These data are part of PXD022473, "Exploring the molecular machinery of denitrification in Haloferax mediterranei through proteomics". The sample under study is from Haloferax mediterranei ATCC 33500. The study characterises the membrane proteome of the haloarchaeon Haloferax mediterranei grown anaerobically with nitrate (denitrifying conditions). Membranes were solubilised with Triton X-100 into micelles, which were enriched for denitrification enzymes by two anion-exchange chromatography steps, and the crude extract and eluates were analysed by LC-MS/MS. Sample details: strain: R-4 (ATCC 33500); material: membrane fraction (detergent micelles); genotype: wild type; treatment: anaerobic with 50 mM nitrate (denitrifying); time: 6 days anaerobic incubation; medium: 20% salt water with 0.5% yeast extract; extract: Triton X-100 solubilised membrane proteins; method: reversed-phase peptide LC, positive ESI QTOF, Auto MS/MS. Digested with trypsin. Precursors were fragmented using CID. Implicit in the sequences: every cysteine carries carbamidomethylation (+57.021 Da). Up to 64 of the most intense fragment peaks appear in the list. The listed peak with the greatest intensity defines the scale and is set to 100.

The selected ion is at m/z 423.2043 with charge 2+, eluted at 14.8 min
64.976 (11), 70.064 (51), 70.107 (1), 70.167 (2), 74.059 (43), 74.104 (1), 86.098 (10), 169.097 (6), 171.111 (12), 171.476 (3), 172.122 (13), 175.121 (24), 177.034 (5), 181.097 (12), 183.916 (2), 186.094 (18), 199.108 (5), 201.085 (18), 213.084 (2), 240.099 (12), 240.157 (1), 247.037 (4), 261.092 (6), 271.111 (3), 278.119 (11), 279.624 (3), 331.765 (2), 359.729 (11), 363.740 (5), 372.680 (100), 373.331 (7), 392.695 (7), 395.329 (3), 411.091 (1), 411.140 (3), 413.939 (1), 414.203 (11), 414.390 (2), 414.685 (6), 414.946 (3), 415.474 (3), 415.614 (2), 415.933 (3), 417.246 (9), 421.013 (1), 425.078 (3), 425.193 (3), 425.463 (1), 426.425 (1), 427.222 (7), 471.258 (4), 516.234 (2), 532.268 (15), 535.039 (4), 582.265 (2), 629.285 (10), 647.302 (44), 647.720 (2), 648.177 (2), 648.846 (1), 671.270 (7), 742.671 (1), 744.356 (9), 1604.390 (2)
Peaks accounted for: 70.064: immonium P | 86.098: immonium L/I | 171.111: a2+ | 175.121: y1+ | 181.097: b2-H2O+ | 199.108: b2+ | 372.680: y6++ | 414.203: precursor-H2O++ | 417.246: y3+ | 532.268: y4+ | 629.285: y5-H2O+ | 647.302: y5+ | 744.356: y6+
Sequence: TPDDLER
P(correct): 99%
Precursor error: +1.6 ppm | Organism: Haloferax mediterranei | Measured neutral mass: 844.394 Da | Order taken from the database: L5-E6